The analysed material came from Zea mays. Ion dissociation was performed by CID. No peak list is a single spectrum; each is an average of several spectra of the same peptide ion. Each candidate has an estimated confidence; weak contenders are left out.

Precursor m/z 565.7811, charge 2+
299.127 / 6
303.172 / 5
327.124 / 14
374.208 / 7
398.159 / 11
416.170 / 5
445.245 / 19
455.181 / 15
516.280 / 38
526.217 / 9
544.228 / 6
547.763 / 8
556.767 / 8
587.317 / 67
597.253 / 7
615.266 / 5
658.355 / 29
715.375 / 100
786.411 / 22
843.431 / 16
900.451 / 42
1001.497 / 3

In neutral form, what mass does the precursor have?
It comes to 1129.548 Da, via (m/z − 1.00728) × 2.

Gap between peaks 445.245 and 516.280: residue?
The gap comes to 71.035. The residue that fits is alanine (A), residue mass 71.037.

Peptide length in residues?
Length: 14 residues.

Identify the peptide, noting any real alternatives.
ETGGAGAAAAAAGR
Assignment confidence: 99%

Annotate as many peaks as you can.
| m/z | ion |
|---|---|
| 715.375 | y9 |
| 587.317 | y7 |
| 900.451 | y12 |
| 516.280 | y6 |
| 658.355 | y8 |
| 786.411 | y10 |
| 445.245 | y5 |
| 843.431 | y11 |
| 455.181 | b6-H2O |
| 327.124 | b4-H2O |
| 398.159 | b5-H2O |
| 526.217 | b7-H2O |
| 556.767 | parent-H2O^2 |
| 597.253 | b8-H2O |
| 374.208 | y4 |
| 544.228 | b7 |
| 303.172 | y3 |
| 416.170 | b5 |
| 615.266 | b8 |
| 1001.497 | y13 |

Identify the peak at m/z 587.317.
m/z 587.317 represents y7, namely the last 7 residues (AAAAAGR), charge 1+.